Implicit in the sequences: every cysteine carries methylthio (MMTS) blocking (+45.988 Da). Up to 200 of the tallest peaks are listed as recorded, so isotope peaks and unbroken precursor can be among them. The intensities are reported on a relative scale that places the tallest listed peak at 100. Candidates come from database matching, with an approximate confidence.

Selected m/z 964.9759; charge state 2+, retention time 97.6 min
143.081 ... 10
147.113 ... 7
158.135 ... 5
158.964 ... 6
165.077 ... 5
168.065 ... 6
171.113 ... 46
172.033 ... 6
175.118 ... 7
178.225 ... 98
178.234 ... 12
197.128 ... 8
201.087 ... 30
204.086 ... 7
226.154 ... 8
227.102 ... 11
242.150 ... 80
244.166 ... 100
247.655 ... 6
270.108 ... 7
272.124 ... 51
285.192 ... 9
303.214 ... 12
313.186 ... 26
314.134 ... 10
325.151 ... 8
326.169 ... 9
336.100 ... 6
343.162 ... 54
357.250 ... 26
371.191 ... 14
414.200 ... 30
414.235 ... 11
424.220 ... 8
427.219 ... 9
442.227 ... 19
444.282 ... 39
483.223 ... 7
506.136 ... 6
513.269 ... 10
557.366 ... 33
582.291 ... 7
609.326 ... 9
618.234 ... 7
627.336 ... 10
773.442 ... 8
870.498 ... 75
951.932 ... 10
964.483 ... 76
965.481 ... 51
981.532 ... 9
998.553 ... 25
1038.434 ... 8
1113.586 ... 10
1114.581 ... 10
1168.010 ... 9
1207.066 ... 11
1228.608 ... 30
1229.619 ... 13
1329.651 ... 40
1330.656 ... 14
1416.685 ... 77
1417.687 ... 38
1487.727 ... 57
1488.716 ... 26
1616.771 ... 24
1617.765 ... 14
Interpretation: VAAAEASTDDQPTDLSLPK (prob. 99%)
Modifications: none
Elemental formula: C81H133N21O33
Monoisotopic mass: 1927.9375 Da
Mass error: -0.1 ppm
Intensity explained: 68%
Backbone bonds with an ion: 16 of 18
Species: Mus musculus
Neutral mass: 1927.937 Da
Interpreted peaks:
143.081	int(AA)
147.113	y1
171.113	b2
201.087	int(AE)
226.154	y2-H2O
242.150	b3
244.166	y2
272.124	int(AAE)
285.192	a4
313.186	b4
314.134	int(PTD)
343.162	int(AAAE)
357.250	y3
414.235	a5
424.220	b5-H2O
427.219	int(PTDL)
442.227	b5
444.282	y4
513.269	b6
557.366	y5
582.291	b7-H2O
627.336	int(PTDLSL)
773.442	y7
870.498	y8
981.532	y9-NH3
998.553	y9
1113.586	y10
1114.581	y10 isotope
1228.608	y11
1229.619	y11 isotope
1329.651	y12
1330.656	y12 isotope
1416.685	y13
1417.687	y13 isotope
1487.727	y14
1616.771	y15
1617.765	y15 isotope

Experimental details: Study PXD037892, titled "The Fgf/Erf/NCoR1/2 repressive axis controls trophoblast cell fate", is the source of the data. This sample is of Mus musculus origin. Digested with trypsin. Fragmentation technique: HCD.